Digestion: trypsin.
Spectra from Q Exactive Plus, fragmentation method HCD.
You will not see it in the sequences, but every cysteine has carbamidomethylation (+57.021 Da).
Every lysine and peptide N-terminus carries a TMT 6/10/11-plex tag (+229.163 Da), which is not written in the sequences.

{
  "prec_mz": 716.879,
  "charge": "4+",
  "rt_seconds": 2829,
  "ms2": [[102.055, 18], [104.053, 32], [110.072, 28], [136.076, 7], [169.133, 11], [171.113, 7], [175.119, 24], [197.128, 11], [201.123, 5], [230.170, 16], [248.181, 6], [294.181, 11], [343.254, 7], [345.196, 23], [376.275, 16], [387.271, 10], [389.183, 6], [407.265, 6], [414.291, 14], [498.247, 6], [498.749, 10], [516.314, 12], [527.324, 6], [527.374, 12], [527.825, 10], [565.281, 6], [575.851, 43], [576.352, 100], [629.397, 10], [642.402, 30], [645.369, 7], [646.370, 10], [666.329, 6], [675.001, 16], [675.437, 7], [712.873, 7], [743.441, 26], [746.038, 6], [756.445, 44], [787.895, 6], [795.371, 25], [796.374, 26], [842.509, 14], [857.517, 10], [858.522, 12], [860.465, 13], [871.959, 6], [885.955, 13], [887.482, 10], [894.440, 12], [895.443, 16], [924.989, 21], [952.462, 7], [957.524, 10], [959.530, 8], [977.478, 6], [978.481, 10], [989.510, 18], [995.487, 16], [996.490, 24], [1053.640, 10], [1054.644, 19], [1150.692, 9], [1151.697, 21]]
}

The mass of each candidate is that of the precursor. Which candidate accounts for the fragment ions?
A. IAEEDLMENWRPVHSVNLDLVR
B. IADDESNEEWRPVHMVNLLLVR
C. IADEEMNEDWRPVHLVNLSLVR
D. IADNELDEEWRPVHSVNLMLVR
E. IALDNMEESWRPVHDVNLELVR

Candidate E.

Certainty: confident
Ions assigned: 756.445 -> b5, 104.053 -> immonium M, 642.402 -> b4, 110.072 -> immonium H, 743.441 -> y6, 175.119 -> y1, 924.989 -> y15²⁺, 102.055 -> immonium E, 989.510 -> y16²⁺, 230.170 -> intact tag, 675.001 -> b15³⁺, 842.509 -> y7, 414.291 -> b2, 860.465 -> y14²⁺, 885.955 -> b13²⁺, 516.314 -> y4, 527.374 -> b3, 887.482 -> b6, 629.397 -> y5, 387.271 -> y3, 343.254 -> b1, 787.895 -> b11²⁺, 746.038 -> b17³⁺